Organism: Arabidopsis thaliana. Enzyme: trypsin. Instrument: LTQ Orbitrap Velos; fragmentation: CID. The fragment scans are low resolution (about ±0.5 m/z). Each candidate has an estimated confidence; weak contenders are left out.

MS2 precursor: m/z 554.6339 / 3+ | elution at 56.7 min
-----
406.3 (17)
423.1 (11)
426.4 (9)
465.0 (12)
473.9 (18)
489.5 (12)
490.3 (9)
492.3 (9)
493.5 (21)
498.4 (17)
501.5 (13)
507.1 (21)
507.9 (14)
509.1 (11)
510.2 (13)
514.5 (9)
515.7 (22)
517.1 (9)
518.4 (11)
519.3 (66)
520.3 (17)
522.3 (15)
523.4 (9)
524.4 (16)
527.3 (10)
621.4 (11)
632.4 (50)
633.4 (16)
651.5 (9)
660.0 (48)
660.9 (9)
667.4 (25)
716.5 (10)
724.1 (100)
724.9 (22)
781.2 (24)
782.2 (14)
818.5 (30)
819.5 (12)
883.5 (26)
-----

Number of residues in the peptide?
14 residues in total.

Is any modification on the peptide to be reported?
Yes. Present: carbamidomethylation on E8.

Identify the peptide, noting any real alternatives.
TNKPQFQE[Carbamidomethyl]IIASTK
Confidence in the match: high

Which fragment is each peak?
406.3,y4+
519.3,y5+
632.4,y6+
818.5,y7+
473.9,y8++
660.0,y11++
724.1,y12++
781.2,y13++
716.5,b6+
515.7,b8++
520.3,y5+ isotope
633.4,y6+ isotope
819.5,y7+ isotope